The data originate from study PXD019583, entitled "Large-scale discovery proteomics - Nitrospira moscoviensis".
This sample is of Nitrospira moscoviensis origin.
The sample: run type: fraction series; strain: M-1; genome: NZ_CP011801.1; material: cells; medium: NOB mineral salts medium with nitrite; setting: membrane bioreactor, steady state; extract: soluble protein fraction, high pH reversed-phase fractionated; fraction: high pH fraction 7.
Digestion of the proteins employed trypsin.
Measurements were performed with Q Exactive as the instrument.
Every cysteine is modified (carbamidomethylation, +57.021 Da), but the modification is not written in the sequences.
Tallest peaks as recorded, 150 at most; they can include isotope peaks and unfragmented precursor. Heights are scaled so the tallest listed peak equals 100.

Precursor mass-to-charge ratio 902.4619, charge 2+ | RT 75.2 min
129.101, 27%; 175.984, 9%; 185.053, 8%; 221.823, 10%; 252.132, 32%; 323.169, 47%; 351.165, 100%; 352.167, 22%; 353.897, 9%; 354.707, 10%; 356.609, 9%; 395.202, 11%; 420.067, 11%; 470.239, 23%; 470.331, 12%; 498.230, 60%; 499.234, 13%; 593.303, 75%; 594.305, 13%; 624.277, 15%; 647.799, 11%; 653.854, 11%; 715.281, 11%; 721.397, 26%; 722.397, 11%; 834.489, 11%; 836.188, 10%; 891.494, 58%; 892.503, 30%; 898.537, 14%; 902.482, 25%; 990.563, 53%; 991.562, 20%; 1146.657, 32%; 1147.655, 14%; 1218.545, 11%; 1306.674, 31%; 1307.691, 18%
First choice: [Gln->pyro-Glu]-QPAAFCGVVGLKPTYGR [99%]
Chemical formula: C82H126N22O22S
Monoisotopic mass: 1802.9138 Da
Matched intensity: 77%
Bonds covered: 10 of 16
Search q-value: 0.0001
Protein: Glutamyl-tRNA(Gln) amidotransferase subunit A (gatA, A0A0K2GG32)
Assignments: 395.202 (y3) | 593.303 (y5) | 721.397 (y6) | 834.489 (y7) | 891.494 (y8) | 990.563 (y9) | 1146.657 (y11) | 1306.674 (y12) | 653.854 (y12^2+) | 351.165 (b4) | 498.230 (b5) | 715.281 (b7) | 252.132 (a3) | 323.169 (a4) | 470.239 (a5) | 352.167 (b4 isotope) | 499.234 (b5 isotope) | 594.305 (y5 isotope) | 722.397 (y6 isotope) | 892.503 (y8 isotope) | 991.562 (y9 isotope) | 1147.655 (y11 isotope)